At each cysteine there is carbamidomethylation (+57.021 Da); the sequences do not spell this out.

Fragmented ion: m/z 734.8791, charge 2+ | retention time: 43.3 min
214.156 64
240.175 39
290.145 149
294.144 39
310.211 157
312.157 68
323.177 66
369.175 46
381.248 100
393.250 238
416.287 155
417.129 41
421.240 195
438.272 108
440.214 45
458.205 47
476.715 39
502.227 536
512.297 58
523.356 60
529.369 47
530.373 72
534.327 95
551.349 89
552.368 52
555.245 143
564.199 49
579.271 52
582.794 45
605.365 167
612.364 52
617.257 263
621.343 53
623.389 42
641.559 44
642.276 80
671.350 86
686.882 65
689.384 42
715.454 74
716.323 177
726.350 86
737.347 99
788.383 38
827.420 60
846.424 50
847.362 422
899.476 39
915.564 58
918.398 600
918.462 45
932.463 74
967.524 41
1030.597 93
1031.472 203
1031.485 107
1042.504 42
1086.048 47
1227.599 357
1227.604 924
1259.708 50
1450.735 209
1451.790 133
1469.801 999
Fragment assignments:
* 290.145 = y2+ +DR
* 502.227 = y4+ +PD
* 617.257 = y5+ +D
* 716.323 = y6+ +V
* 847.362 = y7+ +M
* 918.398 = y8+ +A
* 1031.485 = y9+ +L
* 1227.604 = y11+ +PV
* 438.272 = b4+
* 967.524 = b9+
* 421.240 = b4-NH3+
* 534.327 = b5-NH3+
* 605.365 = b6-NH3+
* 214.156 = a2+
* 310.211 = int(LPV)
* 312.157 = int(VDP)
* 381.248 = int(PVLA)
Ranked matches:
* QLPVLAMVDPDDR	99%
PTMs: none
Monoisotopic mass: 1467.7392 Da
Explained intensity: 47%
Bonds covered: 8 of 12
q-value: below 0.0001
Protein match: Response regulator PleD (pleD, B8GZM2)
Species: Caulobacter vibrioides
Residues the ladder does not order: Q1-L2, P3-V4, P10-D11, D12-R13

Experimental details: Biological source: Caulobacter vibrioides NA1000. Proteolysis: trypsin. Instrument | timsTOF Pro.